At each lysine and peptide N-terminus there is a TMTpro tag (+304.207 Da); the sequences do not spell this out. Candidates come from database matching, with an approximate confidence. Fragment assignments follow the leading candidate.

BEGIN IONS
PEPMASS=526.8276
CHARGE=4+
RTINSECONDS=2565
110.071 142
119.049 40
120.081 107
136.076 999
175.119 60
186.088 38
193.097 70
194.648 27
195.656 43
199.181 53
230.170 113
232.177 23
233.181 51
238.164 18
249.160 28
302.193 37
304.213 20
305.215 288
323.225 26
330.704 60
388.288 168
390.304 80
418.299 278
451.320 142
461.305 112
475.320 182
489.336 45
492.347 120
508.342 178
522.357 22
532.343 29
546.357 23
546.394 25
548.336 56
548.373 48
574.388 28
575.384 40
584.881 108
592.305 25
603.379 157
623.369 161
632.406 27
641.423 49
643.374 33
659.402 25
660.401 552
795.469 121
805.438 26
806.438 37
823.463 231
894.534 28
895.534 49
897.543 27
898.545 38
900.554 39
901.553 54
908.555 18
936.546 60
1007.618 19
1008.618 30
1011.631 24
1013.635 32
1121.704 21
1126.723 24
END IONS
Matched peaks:
| m/z | ion |
|---|---|
| 136.08 | imm Y |
| 660.40 | b4 |
| 305.22 | cleaved tag |
| 418.30 | b1 |
| 823.46 | b5 |
| 475.32 | b2 |
| 508.34 | y2 |
| 623.37 | y3 |
| 603.38 | b3 |
| 451.32 | y1 |
| 795.47 | a5 |
| 584.88 | y5++ |
| 390.30 | a1 |
| 936.55 | b6 |
| 548.34 | internal KD |
| 641.42 | y6++ |
| 575.38 | a3 |
| 186.09 | internal GQ |
| 806.44 | b5-NH3 |
| 643.37 | b4-NH3 |
| 632.41 | a4 |
| 546.39 | internal IK |
| 908.56 | a6 |
Possible peptides:
1. IGQGYLIKDGK, 99%
Error: -2.9 ppm
Explained intensity: 66%
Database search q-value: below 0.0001
Protein: Large ribosomal subunit protein uL3 (RPL3, P39023)
Position in protein: 287-297
Organism: Homo sapiens
Observed mass: 2103.281 Da

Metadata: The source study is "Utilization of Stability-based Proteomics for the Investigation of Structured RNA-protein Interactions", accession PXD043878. The sample derives from Homo sapiens. Sample details: strain: LNCaP; material: nuclear lysate. Digest: trypsin. Note that the data were acquired on Orbitrap Exploris 480 with HCD fragmentation.